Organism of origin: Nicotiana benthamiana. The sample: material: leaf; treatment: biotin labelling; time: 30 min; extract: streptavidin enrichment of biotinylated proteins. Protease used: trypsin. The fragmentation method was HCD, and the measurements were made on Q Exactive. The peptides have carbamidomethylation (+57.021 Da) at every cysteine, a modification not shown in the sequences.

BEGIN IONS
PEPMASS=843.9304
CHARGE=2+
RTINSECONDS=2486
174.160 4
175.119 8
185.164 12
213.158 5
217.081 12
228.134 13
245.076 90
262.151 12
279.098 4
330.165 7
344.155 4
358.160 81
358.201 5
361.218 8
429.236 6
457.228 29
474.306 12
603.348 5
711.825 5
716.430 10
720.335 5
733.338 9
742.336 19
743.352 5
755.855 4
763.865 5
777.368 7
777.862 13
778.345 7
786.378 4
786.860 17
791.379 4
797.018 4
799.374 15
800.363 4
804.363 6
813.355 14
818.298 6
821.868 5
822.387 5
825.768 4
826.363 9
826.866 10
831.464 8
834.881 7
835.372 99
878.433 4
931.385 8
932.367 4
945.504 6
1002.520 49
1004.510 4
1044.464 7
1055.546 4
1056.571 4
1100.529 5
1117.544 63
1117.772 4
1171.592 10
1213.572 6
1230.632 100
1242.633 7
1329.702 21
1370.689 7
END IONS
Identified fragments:
175.12 y1+
262.15 y2+
361.22 y3+
474.31 y4+
603.35 y5+
716.43 y6+
831.46 y7+
945.50 y8+
1002.52 y9+
1117.54 y10+
1230.63 y11+
1329.70 y12+
245.08 b2+
358.16 b3+
457.23 b4+
1213.57 b11+
1100.53 y10-NH3+
217.08 a2+
330.17 a3+
429.24 a4+
185.16 int. LV-CO
213.16 int. LV
Sequence: DELVLDGNDIELVSR
Certainty: confident, 99%
Formula: C71H119N19O28
Calculated mass: 1685.8472 Da
Cleavages seen: 13 of 14
Neutral mass: 1685.846 Da